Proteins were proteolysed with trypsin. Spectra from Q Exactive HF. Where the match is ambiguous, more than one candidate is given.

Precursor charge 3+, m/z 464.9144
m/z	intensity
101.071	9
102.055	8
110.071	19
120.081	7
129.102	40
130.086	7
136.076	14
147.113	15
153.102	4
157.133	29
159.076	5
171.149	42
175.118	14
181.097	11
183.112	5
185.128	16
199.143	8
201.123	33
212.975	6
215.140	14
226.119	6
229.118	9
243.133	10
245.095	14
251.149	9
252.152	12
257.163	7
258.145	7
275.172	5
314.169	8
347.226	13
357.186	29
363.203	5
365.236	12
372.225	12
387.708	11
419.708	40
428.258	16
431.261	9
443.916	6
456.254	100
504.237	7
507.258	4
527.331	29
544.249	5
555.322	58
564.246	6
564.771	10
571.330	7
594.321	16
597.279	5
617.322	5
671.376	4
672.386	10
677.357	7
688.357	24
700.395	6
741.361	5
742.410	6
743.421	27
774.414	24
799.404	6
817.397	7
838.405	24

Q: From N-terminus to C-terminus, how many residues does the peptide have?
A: Peptide length = 12 residues.

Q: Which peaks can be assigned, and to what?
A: 101.071 is immonium Q, 102.055 is immonium E, 129.102 is y1-18, 130.086 is y1-17, 136.076 is immonium Y, 147.113 is y1, 258.145 is y2-17, 275.172 is y2, 357.186 is b3, 387.708 is y7-64^2, 419.708 is y7^2, 428.258 is a4, 431.261 is y4, 456.254 is b4, 527.331 is a5, 555.322 is b5, 564.246 is int PM(ox)YGV, 594.321 is y5, 677.357 is y6-64, 741.361 is y6, 774.414 is y7-64, 799.404 is b7, 838.405 is y7

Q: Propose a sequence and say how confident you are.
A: RAEVVPM(ox)YGVQK
Chance of being right: 99%

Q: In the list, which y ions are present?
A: y1, y2, y4, y5, y6 and y7.

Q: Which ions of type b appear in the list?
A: b3, b4, b5 and b7.

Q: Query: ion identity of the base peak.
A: m/z: 456.254 | Ion: b4 | Description: the first 4 residues (RAEV), charge 1+

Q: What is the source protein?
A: Growth hormone inducible transmembrane protein (GHITM, Q3SZK3), residues 301 to 312.